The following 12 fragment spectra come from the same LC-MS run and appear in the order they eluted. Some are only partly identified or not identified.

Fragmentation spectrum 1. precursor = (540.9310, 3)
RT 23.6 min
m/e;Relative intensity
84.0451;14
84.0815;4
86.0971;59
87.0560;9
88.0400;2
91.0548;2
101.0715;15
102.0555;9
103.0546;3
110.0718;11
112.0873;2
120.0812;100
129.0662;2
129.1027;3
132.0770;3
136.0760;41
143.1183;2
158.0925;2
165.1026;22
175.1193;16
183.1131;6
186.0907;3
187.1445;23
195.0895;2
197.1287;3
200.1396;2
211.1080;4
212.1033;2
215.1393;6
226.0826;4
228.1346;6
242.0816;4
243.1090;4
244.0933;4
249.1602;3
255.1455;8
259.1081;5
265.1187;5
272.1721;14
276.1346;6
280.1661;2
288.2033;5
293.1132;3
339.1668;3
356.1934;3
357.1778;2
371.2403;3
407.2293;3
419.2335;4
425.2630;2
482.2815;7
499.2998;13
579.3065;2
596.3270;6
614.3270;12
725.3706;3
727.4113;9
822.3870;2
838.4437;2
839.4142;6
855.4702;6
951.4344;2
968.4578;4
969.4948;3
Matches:
  FQTLYENENGHIR: 0.99
Modified residues: none; Cleavages seen: 9 of 12; Stretches of unproven order: F1-Q2, T3-Y5
Identified fragments:
| m/z | ion |
|---|---|
| 84.0451 | immonium E-H2O |
| 86.0971 | immonium L/I |
| 87.0560 | immonium N |
| 101.0715 | immonium Q |
| 102.0555 | immonium E |
| 110.0718 | immonium H |
| 112.0873 | immonium R-NH3 |
| 120.0812 | immonium F |
| 136.0760 | immonium Y |
| 158.0925 | y1-NH3 |
| 175.1193 | y1 |
| 187.1445 | int. TL-CO |
| 195.0895 | int. GH |
| 197.1287 | int. TL-H2O |
| 215.1393 | int. TL |
| 226.0826 | int. EN-H2O |
| 244.0933 | int. EN |
| 259.1081 | b2-NH3 |
| 265.1187 | int. YE-CO |
| 276.1346 | b2 |
| 288.2033 | y2 |
| 293.1132 | int. YE |
| 425.2630 | y3 |
| 482.2815 | y4 |
| 579.3065 | y5-NH3 |
| 596.3270 | y5 |
| 725.3706 | y6 |
| 822.3870 | y7-NH3 |
| 839.4142 | y7 |
| 951.4344 | y8-NH3 |
| 968.4578 | y8 |
Likely interfering peptide: LNQLDQVPR (2+), giving b2 228.1346, y2 272.1721, b3 356.1934, y3 371.2403, y4 499.2998, y5 614.3270, y6 727.4113, y7 855.4702

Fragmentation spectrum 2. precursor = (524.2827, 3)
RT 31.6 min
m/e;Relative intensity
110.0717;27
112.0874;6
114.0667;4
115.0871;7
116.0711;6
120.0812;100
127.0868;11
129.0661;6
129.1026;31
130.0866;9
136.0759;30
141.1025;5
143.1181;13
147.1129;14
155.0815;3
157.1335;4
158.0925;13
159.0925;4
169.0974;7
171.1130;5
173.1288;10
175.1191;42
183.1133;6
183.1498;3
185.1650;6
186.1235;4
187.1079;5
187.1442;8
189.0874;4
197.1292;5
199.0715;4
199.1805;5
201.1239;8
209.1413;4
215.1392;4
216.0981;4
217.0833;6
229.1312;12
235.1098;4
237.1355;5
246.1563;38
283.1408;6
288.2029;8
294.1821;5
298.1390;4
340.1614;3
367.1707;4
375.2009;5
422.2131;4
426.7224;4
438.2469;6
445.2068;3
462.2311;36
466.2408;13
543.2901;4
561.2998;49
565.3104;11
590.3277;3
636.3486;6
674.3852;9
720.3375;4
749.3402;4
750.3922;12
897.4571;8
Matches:
  VTQHVANFLVSEAR: 0.99
Modified residues: none; Cleavages seen: 11 of 13; Stretches of unproven order: V1-T2, Q3-H4
Identified fragments:
| m/z | ion |
|---|---|
| 110.0717 | immonium H |
| 112.0874 | immonium R-NH3 |
| 120.0812 | immonium F |
| 143.1181 | int. VA-CO |
| 158.0925 | y1-NH3 |
| 169.0974 | int. VS-H2O |
| 171.1130 | int. VA |
| 173.1288 | a2 |
| 175.1191 | y1 |
| 183.1133 | b2-H2O |
| 187.1079 | int. VS |
| 189.0874 | int. SE-CO |
| 199.0715 | int. SE-H2O |
| 201.1239 | b2 |
| 209.1413 | int. HV-CO |
| 217.0833 | int. SE |
| 229.1312 | y2-NH3 |
| 237.1355 | int. HV |
| 246.1563 | y2 |
| 367.1707 | int. TQH |
| 375.2009 | y3 |
| 422.2131 | int. HVAN |
| 438.2469 | a4 |
| 445.2068 | y4-NH3 |
| 462.2311 | y4 |
| 466.2408 | b4 |
| 543.2901 | y5-H2O |
| 561.2998 | y5 |
| 565.3104 | b5 |
| 636.3486 | b6 |
| 674.3852 | y6 |
| 750.3922 | b7 |
| 897.4571 | b8 |

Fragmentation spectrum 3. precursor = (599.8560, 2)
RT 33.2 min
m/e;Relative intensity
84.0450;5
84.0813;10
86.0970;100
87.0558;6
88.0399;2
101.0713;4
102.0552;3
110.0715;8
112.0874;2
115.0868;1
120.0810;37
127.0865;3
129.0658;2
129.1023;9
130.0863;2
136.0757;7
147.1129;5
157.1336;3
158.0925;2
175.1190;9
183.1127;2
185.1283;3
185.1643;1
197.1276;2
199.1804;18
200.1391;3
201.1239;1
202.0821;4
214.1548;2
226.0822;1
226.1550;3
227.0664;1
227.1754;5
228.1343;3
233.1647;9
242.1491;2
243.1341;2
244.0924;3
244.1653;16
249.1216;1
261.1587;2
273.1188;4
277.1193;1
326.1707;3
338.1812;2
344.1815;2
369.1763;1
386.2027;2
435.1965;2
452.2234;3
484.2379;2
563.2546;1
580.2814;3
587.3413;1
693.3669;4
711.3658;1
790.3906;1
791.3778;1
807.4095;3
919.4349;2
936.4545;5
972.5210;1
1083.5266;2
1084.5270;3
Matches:
  ILNSAIETIPK: 0.90
Modified residues: none; Cleavages seen: 4 of 10; Stretches of unproven order: N3-I6, E7-I9
Identified fragments:
| m/z | ion |
|---|---|
| 84.0450 | immonium E-H2O |
| 84.0813 | immonium K-NH3 |
| 86.0970 | immonium L/I |
| 87.0558 | immonium N |
| 102.0552 | immonium E |
| 129.1023 | y1-H2O |
| 130.0863 | y1-NH3 |
| 147.1129 | y1 |
| 157.1336 | int. AI-CO |
| 185.1283 | int. AI |
| 199.1804 | a2 |
| 200.1391 | int. LN-CO |
| 202.0821 | int. NS |
| 226.1550 | y2-H2O |
| 227.1754 | b2 |
| 228.1343 | int. LN |
| 243.1341 | int. IE |
| 244.1653 | y2 |
| 273.1188 | int. NSA |
| 326.1707 | int. IET-H2O |
| 344.1815 | int. IET |
| 386.2027 | int. LNSA |
| 587.3413 | y5 |
Likely interfering peptide: IFENLQNYR (2+), giving y1 175.1190, b2 261.1587, y2 338.1812, y3 452.2234, y4 580.2814, y5 693.3669, y6 807.4095, y7 936.4545, y8 1083.5266

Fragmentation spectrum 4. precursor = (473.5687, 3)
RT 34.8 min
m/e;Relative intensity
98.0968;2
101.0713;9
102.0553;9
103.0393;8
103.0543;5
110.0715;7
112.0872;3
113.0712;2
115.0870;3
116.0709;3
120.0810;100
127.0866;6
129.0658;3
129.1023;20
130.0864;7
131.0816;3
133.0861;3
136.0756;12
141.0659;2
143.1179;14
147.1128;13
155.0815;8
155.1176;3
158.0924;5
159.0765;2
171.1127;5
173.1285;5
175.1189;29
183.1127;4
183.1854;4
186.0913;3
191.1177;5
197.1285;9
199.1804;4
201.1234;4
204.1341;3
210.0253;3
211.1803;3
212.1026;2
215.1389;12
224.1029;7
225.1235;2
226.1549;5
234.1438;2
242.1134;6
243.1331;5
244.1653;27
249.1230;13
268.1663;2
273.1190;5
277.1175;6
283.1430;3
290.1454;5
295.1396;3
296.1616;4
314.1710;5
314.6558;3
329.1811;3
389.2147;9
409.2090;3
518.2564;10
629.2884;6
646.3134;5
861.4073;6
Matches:
  ELAFPGSAQEVDR: 0.99
Modified residues: none; Cleavages seen: 8 of 12; Stretches of unproven order: E1-L2, F4-P5, G6-A8
Identified fragments:
| m/z | ion |
|---|---|
| 101.0713 | immonium Q |
| 102.0553 | a1 |
| 112.0872 | immonium R-NH3 |
| 120.0810 | immonium F |
| 127.0866 | int. PG-CO |
| 131.0816 | int. SA-CO |
| 141.0659 | int. SA-H2O |
| 155.0815 | int. PG |
| 158.0924 | y1-NH3 |
| 159.0765 | int. SA |
| 175.1189 | y1 |
| 215.1389 | a2 |
| 224.1029 | int. PGS-H2O |
| 225.1235 | b2-H2O |
| 242.1134 | int. PGS |
| 243.1331 | b2 |
| 273.1190 | y2-NH3 |
| 290.1454 | y2 |
| 296.1616 | b3-H2O |
| 314.1710 | b3 |
| 314.6558 | y5-H2O^2 |
| 389.2147 | y3 |
| 518.2564 | y4 |
| 629.2884 | y5-NH3 |
| 646.3134 | y5 |
| 861.4073 | y8 |

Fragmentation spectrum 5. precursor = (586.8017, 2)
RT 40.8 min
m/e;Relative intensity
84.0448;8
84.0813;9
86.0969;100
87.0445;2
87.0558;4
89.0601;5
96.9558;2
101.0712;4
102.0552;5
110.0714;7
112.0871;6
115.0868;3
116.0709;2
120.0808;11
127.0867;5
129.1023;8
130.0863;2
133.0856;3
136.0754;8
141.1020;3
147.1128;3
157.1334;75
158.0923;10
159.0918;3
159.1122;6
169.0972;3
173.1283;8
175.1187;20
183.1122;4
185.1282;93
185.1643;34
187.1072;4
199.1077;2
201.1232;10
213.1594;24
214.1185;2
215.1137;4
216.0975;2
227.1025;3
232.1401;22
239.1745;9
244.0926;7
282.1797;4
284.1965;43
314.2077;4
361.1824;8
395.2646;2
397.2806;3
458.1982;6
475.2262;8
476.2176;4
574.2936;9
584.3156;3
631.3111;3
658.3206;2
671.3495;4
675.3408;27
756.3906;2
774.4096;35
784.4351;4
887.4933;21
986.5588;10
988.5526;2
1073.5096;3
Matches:
  VSSDLSVFYR: 0.99
Modified residues: none; Cleavages seen: 5 of 9; Stretches of unproven order: V1-S2, S3-D4, V7-Y9
Identified fragments:
| m/z | ion |
|---|---|
| 86.0969 | immonium L/I |
| 112.0871 | immonium R-NH3 |
| 120.0808 | immonium F |
| 136.0754 | immonium Y |
| 158.0923 | y1-NH3 |
| 159.1122 | a2 |
| 169.0972 | b2-H2O |
| 175.1187 | y1 |
| 187.1072 | b2 |
| 584.3156 | y4 |
| 671.3495 | y5 |
| 784.4351 | y6 |

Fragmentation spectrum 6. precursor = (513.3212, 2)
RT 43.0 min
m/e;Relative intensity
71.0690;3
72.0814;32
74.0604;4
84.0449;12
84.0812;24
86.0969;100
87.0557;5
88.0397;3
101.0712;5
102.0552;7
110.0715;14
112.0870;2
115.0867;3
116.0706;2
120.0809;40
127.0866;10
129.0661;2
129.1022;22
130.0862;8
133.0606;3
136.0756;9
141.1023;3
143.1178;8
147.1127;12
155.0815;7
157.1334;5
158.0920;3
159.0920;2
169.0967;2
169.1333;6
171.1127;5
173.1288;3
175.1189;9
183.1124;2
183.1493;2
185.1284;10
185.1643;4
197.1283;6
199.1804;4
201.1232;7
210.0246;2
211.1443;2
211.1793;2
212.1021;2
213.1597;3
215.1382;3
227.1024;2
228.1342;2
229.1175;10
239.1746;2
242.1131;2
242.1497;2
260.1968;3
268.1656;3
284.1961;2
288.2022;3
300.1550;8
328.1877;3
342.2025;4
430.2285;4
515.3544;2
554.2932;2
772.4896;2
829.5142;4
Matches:
  VPGSGIAALLK: 0.95
Modified residues: none; Cleavages seen: 5 of 10; Stretches of unproven order: V1-P2, S4-I6, A7-L9
Identified fragments:
| m/z | ion |
|---|---|
| 72.0814 | immonium V |
| 84.0812 | immonium K-NH3 |
| 86.0969 | immonium L/I |
| 129.1022 | y1-H2O |
| 130.0862 | y1-NH3 |
| 147.1127 | y1 |
| 169.1333 | a2 |
| 197.1283 | b2 |
| 242.1131 | int. PGS |
| 242.1497 | int. GIA |
| 260.1968 | y2 |
| 515.3544 | y5 |
| 772.4896 | y8 |
| 829.5142 | y9 |

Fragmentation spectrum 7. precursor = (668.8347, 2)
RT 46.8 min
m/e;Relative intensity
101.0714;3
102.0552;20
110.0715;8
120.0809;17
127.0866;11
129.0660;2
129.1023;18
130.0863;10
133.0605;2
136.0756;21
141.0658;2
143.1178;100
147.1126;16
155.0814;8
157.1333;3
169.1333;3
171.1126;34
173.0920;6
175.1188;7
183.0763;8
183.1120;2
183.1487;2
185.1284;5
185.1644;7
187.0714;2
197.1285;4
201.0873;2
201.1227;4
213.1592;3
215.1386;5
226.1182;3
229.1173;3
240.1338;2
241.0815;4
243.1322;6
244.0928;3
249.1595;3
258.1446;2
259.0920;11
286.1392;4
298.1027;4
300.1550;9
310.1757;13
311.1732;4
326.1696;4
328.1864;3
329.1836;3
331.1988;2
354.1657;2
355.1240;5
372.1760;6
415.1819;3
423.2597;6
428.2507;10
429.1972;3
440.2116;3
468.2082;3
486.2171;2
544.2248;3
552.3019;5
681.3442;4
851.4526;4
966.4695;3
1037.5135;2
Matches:
  GIEADGIEELYK: 0.50
  GIEADGLEELYK: 0.50
Identified fragments, taking the likeliest candidate:
| m/z | ion |
|---|---|
| 102.0552 | immonium E |
| 129.1023 | y1-H2O |
| 130.0863 | y1-NH3 |
| 136.0756 | immonium Y |
| 143.1178 | a2 |
| 147.1126 | y1 |
| 171.1126 | b2 |
| 173.0920 | int. EA-CO |
| 183.0763 | int. EA-H2O |
| 187.0714 | int. AD |
| 201.0873 | int. EA |
| 215.1386 | int. IE-CO |
| 241.0815 | int. EE-H2O |
| 243.1322 | int. IE |
| 244.0928 | int. ADG |
| 259.0920 | int. EE |
| 286.1392 | int. DGI |
| 300.1550 | b3 |
| 310.1757 | y2 |
| 354.1657 | int. IEE-H2O |
| 372.1760 | int. IEE |
| 415.1819 | int. DGIE |
| 423.2597 | y3 |
| 429.1972 | int. IEAD |
| 468.2082 | b5-H2O |
| 486.2171 | b5 |
| 552.3019 | y4 |
| 681.3442 | y5 |
| 851.4526 | y7 |
| 966.4695 | y8 |
| 1037.5135 | y9 |

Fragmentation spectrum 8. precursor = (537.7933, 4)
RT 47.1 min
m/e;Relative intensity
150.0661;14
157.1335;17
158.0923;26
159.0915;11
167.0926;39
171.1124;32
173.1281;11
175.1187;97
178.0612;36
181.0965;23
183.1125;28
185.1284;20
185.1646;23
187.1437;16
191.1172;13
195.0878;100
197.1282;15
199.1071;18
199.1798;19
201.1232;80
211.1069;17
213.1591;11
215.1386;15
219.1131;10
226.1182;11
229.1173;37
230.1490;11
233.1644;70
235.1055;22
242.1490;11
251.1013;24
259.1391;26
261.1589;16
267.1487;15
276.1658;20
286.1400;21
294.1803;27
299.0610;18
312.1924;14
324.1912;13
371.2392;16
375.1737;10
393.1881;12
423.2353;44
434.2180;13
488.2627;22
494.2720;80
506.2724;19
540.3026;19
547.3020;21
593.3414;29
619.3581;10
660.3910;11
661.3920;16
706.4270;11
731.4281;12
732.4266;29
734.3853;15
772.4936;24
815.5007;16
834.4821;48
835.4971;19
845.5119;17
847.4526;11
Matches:
  GHPTLIDYTSTKGAIVAFTR: 0.99
Modified residues: none; Cleavages seen: 12 of 19; Stretches of unproven order: G1-H2, P3-T4, Y8-K12, G13-A14
Identified fragments:
| m/z | ion |
|---|---|
| 158.0923 | y1-NH3 |
| 167.0926 | a2 |
| 175.1187 | y1 |
| 195.0878 | b2 |
| 242.1490 | int. GAI |
| 259.1391 | y2-NH3 |
| 276.1658 | y2 |
| 294.1803 | int. PTL-H2O |
| 312.1924 | int. PTL |
| 375.1737 | b4-H2O |
| 393.1881 | b4 |
| 423.2353 | y3 |
| 488.2627 | b5-H2O |
| 494.2720 | y4 |
| 506.2724 | b5 |
| 540.3026 | int. PTLID |
| 593.3414 | y5 |
| 619.3581 | b6 |
| 706.4270 | y6 |
| 734.3853 | b7 |
| 834.4821 | y8 |

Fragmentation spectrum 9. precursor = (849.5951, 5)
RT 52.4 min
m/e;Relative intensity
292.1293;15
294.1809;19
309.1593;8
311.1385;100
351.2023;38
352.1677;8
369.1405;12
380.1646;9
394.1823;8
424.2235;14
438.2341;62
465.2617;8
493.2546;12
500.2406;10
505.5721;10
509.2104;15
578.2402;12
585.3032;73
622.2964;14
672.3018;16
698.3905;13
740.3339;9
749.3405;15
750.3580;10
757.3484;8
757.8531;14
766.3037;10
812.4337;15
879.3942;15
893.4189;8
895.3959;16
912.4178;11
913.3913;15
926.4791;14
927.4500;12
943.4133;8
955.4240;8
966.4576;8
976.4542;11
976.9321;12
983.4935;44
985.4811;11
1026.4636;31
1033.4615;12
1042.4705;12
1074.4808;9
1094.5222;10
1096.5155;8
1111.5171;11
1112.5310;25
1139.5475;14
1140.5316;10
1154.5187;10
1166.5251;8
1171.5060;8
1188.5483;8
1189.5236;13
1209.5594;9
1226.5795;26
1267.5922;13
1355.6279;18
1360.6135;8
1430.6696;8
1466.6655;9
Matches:
  FYLAGNHEQEFLQYQHQQGGKQEQENEGNNIFSGFK: 0.90
Modified residues: none; Cleavages seen: 15 of 35; Stretches of unproven order: F1-Y2, A4-E10, F11-G20, K21-Q24, F35-K36
Identified fragments:
| m/z | ion |
|---|---|
| 292.1293 | int. QY |
| 294.1809 | y2 |
| 311.1385 | b2 |
| 351.2023 | y3 |
| 380.1646 | int. AGNH |
| 394.1823 | int. QHQ |
| 424.2235 | b3 |
| 438.2341 | y4 |
| 509.2104 | int. NHEQ |
| 585.3032 | y5 |
| 698.3905 | y6 |
| 812.4337 | y7 |
| 926.4791 | y8 |
| 983.4935 | y9 |
| 1042.4705 | b9-H2O |
| 1094.5222 | y10-H2O |
| 1111.5171 | y20-NH3^2 |
| 1112.5310 | y10 |
| 1171.5060 | b10-H2O |
| 1188.5483 | b20^2 |
| 1189.5236 | b10 |
| 1209.5594 | y11-NH3 |
| 1226.5795 | y11 |
| 1355.6279 | y12 |
| 1466.6655 | y13-NH3 |

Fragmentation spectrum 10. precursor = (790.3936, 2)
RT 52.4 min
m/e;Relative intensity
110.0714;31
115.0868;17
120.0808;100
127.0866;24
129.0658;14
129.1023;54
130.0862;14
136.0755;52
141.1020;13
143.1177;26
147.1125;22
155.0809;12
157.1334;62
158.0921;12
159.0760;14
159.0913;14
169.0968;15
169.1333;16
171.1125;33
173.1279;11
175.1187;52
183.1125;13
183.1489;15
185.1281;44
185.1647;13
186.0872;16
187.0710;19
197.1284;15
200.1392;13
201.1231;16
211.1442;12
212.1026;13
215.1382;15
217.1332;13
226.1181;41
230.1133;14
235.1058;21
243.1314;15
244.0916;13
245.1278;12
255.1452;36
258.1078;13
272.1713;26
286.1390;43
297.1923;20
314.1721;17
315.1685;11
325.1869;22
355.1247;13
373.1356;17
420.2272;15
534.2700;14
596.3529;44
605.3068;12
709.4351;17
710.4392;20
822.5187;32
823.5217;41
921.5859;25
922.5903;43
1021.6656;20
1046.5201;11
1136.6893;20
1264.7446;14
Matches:
  VADFTGAAELANC(cam)LK: 0.90
Modified residues: carbamidomethylation on C13; Cleavages seen: 6 of 14; Stretches of unproven order: V1-A2, F4-L10, C13-L14
Identified fragments:
| m/z | ion |
|---|---|
| 120.0808 | immonium F |
| 129.1023 | y1-H2O |
| 130.0862 | y1-NH3 |
| 143.1177 | a2 |
| 147.1125 | y1 |
| 171.1125 | b2 |
| 286.1390 | b3 |
| 420.2272 | y3 |
| 534.2700 | y4 |
| 605.3068 | y5 |
| 1046.5201 | b11 |
Likely interfering peptide: ALEGADVVIIPAGVPR (2+), giving y1 175.1187, b2 185.1281, y2 272.1713, b3 314.1721, y6 596.3529, y7 709.4351, y8 822.5187, y9 921.5859

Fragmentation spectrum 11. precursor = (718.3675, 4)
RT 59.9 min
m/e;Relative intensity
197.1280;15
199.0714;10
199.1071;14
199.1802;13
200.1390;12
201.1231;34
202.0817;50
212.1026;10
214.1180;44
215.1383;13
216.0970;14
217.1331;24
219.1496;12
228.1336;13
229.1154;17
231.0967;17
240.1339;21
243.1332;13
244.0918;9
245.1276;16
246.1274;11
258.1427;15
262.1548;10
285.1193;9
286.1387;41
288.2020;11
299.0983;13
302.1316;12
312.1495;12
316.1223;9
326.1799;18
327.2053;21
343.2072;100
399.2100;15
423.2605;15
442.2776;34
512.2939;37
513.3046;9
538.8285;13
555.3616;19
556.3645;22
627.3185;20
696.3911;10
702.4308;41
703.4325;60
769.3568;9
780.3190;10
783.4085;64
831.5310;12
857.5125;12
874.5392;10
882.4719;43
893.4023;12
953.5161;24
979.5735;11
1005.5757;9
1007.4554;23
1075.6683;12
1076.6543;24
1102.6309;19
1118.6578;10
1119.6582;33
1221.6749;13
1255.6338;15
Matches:
  GDLLSASYYHAINPLSNTAVGVDISHR: 0.90
Modified residues: none; Cleavages seen: 8 of 26; Stretches of unproven order: G1-L3, L4-L15, S16-T18, G21-V22, S25-R27
Identified fragments:
| m/z | ion |
|---|---|
| 228.1336 | int. AVG |
| 258.1427 | a3 |
| 286.1387 | b3 |
| 399.2100 | y3 |
| 512.2939 | y4 |
| 627.3185 | y5 |
| 783.4085 | y7 |
| 882.4719 | y8 |
| 953.5161 | y9 |
| 1255.6338 | y12 |

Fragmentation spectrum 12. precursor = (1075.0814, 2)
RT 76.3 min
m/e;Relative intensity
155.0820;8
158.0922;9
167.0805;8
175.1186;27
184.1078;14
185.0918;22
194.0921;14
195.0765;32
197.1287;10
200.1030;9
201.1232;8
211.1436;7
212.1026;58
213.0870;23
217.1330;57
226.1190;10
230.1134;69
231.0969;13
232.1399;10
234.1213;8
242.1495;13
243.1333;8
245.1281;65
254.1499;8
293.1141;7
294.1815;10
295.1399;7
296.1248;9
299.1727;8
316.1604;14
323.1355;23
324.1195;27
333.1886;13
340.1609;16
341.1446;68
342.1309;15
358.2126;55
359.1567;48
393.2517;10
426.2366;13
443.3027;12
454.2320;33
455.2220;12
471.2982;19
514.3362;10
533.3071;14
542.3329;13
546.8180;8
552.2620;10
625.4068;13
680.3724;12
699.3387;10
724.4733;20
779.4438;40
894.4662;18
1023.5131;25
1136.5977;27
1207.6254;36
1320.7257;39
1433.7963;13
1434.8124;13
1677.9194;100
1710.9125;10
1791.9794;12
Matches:
  QTELPFLLAIEDVFSITGR: 0.99
Modified residues: none; Cleavages seen: 15 of 18; Stretches of unproven order: Q1-T2, P5-F6, S15-I16
Identified fragments:
| m/z | ion |
|---|---|
| 158.0922 | y1-NH3 |
| 175.1186 | y1 |
| 201.1232 | int. SI |
| 211.1436 | int. LP |
| 212.1026 | b2-H2O |
| 213.0870 | b2-NH3 |
| 217.1330 | int. PF-CO |
| 230.1134 | b2 |
| 231.0969 | int. TE |
| 232.1399 | y2 |
| 243.1333 | int. EL |
| 245.1281 | int. PF |
| 316.1604 | y3-NH3 |
| 333.1886 | y3 |
| 341.1446 | b3-H2O |
| 342.1309 | b3-NH3 |
| 358.2126 | int. LPF |
| 359.1567 | b3 |
| 454.2320 | b4-H2O |
| 471.2982 | int. LPFL |
| 533.3071 | y5 |
| 542.3329 | int. PFLLA |
| 552.2620 | b5-NH3 |
| 680.3724 | y6 |
| 699.3387 | b6-NH3 |
| 779.4438 | y7 |
| 894.4662 | y8 |
| 1023.5131 | y9 |
| 1136.5977 | y10 |
| 1207.6254 | y11 |
| 1320.7257 | y12 |
| 1433.7963 | y13 |
| 1677.9194 | y15 |

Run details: enzyme=trypsin. Fragmentation type: HCD.